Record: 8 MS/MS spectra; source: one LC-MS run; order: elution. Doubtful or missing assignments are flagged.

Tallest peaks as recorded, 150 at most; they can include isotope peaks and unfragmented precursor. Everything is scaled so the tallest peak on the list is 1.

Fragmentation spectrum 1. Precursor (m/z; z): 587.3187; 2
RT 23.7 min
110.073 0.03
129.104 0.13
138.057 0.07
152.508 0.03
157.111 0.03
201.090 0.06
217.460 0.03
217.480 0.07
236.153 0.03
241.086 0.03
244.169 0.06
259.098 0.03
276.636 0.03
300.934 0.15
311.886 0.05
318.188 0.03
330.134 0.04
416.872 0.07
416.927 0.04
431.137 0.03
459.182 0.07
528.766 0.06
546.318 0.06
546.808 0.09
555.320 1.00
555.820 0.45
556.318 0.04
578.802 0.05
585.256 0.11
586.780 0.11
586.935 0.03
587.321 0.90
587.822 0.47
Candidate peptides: no peptide assigned

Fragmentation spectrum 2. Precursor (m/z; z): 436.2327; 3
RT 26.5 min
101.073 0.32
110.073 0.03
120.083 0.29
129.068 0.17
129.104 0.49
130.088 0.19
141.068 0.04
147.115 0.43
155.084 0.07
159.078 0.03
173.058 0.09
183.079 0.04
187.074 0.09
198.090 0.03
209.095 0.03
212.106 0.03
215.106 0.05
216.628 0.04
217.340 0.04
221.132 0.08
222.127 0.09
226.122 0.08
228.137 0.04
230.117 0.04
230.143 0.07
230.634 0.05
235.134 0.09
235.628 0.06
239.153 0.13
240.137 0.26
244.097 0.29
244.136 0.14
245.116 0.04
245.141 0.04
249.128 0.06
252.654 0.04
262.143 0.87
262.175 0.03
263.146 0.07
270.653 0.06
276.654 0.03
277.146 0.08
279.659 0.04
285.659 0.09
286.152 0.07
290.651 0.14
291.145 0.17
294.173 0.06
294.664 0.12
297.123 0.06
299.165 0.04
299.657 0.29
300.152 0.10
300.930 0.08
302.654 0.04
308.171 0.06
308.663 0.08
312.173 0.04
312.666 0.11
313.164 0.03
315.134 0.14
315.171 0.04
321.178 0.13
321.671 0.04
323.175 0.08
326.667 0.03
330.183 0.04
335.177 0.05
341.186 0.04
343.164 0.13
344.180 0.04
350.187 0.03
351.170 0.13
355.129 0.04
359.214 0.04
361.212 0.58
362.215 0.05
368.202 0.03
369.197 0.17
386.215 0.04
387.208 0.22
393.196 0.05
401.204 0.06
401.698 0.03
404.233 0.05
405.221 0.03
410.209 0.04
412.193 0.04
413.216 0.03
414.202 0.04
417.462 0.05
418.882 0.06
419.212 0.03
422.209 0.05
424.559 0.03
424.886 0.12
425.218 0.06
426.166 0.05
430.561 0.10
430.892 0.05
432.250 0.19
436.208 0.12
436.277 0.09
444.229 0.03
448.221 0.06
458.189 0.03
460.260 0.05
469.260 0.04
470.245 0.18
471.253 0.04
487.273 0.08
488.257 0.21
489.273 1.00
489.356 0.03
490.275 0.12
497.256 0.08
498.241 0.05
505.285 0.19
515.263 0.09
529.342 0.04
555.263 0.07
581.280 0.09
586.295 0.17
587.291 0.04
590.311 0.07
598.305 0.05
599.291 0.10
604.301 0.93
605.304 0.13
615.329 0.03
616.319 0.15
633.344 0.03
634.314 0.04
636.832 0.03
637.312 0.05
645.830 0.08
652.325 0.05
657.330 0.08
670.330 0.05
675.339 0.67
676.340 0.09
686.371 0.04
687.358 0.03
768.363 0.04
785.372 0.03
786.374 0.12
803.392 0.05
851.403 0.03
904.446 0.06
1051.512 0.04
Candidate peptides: no confident match

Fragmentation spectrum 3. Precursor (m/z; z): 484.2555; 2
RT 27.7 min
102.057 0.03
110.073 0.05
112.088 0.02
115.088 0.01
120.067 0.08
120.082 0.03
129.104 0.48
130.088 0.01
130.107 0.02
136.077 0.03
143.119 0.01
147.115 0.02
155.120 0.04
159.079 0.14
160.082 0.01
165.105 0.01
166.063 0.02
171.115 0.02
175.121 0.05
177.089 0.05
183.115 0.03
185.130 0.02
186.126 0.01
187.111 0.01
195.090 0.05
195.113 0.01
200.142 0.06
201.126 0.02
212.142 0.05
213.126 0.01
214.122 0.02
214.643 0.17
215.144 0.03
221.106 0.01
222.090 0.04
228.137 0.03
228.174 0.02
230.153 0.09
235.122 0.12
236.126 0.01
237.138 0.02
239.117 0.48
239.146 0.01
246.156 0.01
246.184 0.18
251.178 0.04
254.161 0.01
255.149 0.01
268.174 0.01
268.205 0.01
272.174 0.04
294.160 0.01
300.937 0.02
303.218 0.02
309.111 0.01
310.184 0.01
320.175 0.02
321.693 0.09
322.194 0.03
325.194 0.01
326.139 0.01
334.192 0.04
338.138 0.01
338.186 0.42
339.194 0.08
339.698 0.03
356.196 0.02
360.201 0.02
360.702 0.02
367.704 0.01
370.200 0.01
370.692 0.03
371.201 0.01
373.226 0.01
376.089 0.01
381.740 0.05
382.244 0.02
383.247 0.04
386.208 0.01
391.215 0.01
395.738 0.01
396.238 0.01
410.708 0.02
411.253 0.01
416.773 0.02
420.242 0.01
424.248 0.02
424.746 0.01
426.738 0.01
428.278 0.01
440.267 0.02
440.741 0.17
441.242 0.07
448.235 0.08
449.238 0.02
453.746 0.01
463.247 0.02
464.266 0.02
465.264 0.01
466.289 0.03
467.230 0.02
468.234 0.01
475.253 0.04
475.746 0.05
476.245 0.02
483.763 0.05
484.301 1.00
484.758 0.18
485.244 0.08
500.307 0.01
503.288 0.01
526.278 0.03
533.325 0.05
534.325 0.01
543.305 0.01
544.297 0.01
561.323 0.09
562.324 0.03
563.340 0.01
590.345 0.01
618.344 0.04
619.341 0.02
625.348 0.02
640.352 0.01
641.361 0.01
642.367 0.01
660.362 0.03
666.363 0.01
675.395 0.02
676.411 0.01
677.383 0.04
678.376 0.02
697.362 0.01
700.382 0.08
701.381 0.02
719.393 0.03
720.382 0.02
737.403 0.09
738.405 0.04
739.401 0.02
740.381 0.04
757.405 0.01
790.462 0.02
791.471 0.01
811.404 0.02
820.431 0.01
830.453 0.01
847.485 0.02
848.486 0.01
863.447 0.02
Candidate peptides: none found

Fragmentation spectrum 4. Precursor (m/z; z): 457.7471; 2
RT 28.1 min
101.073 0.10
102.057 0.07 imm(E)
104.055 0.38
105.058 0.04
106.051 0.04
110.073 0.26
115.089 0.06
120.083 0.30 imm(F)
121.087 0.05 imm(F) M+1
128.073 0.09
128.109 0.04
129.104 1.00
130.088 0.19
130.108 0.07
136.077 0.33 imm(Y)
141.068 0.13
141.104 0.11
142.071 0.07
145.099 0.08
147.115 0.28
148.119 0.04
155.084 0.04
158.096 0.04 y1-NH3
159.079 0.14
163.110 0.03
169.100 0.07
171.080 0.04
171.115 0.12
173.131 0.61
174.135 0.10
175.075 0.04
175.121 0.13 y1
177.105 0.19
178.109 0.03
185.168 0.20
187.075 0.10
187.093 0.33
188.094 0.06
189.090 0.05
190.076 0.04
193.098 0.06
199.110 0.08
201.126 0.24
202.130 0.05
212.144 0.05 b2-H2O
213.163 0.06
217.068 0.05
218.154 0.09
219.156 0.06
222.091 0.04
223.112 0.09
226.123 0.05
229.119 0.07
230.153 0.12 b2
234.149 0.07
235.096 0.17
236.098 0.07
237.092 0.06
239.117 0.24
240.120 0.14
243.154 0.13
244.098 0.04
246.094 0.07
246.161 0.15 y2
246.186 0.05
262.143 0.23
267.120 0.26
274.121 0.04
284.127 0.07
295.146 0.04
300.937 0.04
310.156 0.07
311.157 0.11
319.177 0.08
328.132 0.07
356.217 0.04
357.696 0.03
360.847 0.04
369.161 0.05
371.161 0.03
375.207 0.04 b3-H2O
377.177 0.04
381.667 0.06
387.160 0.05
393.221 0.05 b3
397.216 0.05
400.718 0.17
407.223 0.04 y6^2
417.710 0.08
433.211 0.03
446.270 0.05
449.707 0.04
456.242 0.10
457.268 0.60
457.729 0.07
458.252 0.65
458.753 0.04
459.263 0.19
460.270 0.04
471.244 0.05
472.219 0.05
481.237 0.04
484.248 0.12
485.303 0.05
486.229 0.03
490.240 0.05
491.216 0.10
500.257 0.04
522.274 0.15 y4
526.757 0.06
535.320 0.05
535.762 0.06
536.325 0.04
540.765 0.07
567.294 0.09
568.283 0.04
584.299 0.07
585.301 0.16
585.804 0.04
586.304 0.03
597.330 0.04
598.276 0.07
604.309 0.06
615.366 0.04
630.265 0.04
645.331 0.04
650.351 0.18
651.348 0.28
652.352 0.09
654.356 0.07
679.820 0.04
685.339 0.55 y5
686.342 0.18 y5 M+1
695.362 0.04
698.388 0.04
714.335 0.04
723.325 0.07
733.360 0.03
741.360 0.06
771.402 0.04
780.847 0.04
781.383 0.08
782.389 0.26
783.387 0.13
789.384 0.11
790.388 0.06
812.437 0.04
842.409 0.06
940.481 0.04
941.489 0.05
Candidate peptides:
- TKYFEAR	80%
Probable co-eluting peptide: M(ox)NGLSYSK (2+), giving y1 147.115, y2 234.149, y3 397.216, y4 484.248, y5 597.330, y6 654.356

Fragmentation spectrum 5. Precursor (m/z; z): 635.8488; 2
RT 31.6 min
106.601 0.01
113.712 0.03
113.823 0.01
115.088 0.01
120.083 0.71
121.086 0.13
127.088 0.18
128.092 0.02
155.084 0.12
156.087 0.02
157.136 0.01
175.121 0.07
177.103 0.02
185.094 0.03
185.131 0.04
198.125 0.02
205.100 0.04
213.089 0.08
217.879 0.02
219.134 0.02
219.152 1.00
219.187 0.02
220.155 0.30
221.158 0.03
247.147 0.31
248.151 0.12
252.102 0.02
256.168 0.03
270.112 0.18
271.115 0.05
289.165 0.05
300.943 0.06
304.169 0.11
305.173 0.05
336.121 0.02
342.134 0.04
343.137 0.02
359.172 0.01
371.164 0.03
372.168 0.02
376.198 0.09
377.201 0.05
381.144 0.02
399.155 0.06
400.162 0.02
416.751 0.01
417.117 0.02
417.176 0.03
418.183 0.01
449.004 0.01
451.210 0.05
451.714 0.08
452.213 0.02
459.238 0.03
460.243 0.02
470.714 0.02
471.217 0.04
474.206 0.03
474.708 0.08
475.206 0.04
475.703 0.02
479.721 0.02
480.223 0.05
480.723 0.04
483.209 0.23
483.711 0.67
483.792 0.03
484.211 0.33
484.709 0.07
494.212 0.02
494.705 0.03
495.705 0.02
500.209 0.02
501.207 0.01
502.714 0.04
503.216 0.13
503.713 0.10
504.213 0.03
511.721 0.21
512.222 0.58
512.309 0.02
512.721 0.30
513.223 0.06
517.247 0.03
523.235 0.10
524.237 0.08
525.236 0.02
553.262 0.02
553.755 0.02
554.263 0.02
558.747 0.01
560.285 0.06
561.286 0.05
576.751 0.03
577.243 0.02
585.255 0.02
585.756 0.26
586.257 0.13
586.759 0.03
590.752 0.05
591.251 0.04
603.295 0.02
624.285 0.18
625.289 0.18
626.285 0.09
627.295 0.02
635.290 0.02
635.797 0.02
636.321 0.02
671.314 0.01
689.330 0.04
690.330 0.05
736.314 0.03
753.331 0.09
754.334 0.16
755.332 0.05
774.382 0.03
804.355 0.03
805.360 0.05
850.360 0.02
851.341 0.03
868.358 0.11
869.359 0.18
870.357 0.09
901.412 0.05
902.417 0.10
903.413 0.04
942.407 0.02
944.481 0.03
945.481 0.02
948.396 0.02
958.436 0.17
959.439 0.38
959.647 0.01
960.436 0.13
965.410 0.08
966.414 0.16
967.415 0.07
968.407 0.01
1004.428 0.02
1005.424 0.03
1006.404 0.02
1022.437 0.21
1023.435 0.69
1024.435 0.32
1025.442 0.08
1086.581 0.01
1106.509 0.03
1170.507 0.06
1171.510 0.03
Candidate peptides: unknown

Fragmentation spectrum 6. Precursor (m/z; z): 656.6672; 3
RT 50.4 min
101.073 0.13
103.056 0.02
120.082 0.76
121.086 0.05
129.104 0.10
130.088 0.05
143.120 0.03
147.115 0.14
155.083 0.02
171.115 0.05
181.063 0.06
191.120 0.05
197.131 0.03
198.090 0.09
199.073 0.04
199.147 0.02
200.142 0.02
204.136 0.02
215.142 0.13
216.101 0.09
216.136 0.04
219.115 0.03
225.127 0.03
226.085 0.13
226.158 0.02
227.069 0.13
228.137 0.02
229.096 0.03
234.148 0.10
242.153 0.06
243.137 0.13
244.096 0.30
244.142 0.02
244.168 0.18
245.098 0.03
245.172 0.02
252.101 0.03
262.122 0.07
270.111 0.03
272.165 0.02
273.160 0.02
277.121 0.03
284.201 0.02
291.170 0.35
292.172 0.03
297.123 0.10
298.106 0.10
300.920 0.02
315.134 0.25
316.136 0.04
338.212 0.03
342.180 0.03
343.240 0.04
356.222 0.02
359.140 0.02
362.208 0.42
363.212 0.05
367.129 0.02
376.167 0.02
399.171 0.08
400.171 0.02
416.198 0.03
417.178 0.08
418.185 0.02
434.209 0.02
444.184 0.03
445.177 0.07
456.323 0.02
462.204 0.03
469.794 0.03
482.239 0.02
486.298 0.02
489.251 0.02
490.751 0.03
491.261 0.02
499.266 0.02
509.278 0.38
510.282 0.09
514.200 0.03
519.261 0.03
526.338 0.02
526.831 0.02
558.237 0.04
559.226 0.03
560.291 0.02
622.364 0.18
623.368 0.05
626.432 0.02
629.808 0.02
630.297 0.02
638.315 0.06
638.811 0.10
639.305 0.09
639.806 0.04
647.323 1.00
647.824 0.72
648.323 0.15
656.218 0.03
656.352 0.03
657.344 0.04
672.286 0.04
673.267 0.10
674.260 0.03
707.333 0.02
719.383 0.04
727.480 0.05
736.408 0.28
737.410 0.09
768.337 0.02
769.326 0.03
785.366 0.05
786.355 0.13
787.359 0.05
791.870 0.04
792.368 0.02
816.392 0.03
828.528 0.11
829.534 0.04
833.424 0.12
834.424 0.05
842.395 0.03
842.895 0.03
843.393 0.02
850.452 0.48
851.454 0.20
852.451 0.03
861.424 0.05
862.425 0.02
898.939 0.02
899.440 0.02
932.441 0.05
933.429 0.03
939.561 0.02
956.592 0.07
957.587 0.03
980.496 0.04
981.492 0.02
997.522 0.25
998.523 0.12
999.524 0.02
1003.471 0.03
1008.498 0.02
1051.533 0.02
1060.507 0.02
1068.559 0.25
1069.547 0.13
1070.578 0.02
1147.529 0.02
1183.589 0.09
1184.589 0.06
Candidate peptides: unidentified

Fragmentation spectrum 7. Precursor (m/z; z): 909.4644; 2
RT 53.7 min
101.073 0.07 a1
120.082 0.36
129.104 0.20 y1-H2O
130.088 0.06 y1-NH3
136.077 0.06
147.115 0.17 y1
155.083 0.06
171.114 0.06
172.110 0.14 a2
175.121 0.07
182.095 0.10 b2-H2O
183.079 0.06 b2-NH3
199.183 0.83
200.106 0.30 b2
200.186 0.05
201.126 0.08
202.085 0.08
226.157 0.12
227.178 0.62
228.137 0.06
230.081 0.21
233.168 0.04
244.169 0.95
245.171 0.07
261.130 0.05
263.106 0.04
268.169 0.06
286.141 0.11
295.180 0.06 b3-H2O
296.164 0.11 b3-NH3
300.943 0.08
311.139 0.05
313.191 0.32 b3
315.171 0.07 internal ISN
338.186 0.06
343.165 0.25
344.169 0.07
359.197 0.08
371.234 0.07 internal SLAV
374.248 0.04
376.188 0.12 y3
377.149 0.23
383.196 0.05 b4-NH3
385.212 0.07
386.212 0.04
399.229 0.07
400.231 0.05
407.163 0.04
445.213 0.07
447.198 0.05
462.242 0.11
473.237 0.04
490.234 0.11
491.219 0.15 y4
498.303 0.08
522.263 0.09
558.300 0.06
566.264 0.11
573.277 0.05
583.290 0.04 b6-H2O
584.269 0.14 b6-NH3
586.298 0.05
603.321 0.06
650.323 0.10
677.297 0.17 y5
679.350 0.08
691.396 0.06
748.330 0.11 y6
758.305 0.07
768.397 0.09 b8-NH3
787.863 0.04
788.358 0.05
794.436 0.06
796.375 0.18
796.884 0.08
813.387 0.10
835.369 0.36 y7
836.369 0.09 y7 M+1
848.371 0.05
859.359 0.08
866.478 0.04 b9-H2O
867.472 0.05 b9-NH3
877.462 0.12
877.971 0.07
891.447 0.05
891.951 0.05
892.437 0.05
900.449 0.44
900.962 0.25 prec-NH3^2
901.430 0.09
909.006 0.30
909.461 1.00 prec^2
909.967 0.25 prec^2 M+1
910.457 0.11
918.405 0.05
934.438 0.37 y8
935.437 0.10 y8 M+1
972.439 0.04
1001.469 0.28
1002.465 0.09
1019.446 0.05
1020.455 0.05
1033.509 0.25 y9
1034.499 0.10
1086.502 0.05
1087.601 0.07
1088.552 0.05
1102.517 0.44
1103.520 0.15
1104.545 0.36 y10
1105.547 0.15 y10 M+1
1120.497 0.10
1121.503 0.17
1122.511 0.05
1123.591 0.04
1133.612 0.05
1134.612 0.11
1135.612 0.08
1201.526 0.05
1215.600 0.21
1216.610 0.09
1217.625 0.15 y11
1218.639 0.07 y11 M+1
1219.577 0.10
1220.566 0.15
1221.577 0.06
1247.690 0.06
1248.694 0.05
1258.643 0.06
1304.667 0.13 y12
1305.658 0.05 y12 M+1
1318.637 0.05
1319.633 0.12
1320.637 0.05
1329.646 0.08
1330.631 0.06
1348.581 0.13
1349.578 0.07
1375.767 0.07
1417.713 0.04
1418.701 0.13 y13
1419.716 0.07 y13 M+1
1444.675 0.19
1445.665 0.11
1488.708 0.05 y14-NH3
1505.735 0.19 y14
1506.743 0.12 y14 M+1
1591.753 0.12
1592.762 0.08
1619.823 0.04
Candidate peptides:
- QAISNSLAVVSAWDNDK	99%
Elemental formula: C78H124N22O28; Bond coverage: 14 of 16; Source protein: Acetyltransferase, GNAT family (C122C_0710, A0ABP2B5Q5); Residues: 36-52
Probable co-eluting peptide: GLDIVVVTTAQNDEEGR (2+), giving b2 171.114, y1 175.121, b3 286.141, b4 399.229, y4 490.234, y8 918.405, y9 1019.446, y10 1120.497, y11 1219.577, y12 1318.637, y13 1417.713

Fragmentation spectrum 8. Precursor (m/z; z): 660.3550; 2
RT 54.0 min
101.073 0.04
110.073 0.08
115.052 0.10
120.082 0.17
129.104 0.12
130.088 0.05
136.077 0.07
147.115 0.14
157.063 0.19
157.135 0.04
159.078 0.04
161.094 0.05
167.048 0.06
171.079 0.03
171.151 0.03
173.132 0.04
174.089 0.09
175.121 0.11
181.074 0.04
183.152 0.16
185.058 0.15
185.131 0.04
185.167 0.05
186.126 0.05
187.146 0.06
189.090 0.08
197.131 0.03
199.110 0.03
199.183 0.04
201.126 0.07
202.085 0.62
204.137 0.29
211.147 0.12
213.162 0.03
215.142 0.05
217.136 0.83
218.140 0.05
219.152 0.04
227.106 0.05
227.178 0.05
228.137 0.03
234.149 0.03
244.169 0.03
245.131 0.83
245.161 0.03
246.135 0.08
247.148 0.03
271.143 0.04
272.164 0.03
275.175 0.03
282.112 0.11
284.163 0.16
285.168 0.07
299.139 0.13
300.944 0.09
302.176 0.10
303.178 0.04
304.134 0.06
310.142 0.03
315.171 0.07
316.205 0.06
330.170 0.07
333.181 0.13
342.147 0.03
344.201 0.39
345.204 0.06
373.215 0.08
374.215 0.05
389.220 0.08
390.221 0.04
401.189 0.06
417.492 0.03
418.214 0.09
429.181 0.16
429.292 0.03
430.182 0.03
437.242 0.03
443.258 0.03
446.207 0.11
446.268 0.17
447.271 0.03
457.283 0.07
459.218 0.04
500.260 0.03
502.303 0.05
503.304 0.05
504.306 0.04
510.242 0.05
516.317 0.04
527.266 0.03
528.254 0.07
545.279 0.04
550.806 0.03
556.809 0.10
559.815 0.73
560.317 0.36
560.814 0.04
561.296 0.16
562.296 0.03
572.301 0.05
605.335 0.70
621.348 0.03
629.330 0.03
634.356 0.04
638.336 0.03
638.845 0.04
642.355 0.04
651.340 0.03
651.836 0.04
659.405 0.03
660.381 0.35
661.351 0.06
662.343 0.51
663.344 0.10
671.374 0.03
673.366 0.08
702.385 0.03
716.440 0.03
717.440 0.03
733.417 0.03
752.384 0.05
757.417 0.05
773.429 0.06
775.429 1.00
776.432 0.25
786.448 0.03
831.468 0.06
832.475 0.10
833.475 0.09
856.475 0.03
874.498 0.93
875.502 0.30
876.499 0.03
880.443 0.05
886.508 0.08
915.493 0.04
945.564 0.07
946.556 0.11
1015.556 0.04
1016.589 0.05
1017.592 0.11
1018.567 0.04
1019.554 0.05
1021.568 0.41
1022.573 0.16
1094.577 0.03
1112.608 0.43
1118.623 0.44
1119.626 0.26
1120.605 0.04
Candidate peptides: not identified

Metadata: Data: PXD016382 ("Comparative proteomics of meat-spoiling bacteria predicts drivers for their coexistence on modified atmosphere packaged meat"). The sample: material: bacterial cells; medium: meat simulation medium; time: exponential growth phase. Proteins were digested with trypsin. MS/MS on Q Exactive HF-X, fragmentation by HCD.